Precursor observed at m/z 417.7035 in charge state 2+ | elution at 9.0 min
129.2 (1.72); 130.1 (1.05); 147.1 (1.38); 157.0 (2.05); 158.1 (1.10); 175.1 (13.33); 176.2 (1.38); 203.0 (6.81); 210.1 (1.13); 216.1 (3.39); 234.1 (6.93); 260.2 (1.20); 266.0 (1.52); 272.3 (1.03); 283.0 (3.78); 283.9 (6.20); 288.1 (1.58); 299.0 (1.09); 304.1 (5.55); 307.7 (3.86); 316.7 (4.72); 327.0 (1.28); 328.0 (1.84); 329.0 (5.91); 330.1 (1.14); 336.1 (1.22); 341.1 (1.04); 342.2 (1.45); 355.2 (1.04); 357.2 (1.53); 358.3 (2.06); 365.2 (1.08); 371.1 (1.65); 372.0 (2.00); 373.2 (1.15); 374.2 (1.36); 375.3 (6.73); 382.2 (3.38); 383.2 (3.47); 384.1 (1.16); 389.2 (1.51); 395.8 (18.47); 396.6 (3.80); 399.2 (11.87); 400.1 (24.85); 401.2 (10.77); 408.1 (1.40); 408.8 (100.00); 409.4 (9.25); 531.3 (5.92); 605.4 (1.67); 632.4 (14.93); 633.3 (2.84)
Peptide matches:
1) SDTLNER [95%]
Modified residues: none
Molecular formula: C32H55N11O15
Calculated monoisotopic mass: 833.3879 Da
Error: +5.4 ppm
Intensity explained: 56%
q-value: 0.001
Protein: Leucine--tRNA ligase (leuS, A0A1E7Z045)
Position in protein: 2-8
Measured neutral mass: 833.392 Da
Residues whose order the peaks leave open: S1-D2, T3-R7
Peak labels: 632.4: y_5, 316.7: y_5(2+), 203.0: b_2, 400.1: y_3-H2O, 399.2: b_4-H2O, 175.1: y_1 or a_2, 408.8: p-H2O(2+), 633.3: y_5+i

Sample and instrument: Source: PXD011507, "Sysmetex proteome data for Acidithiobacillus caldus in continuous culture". The analysed material came from Acidithiobacillus caldus. Sample details: strain: DSM 8584; genome: GCF_000175575.2; setting: axenic continuous culture, 38 °C; medium: Mackintosh basal salt medium with 5 mM potassium tetrathionate, pH 2.0. enzyme=trypsin. Peptides were fragmented with CID and the spectra were recorded on LTQ Orbitrap Elite. Fragment tolerance: 0.5 m/z.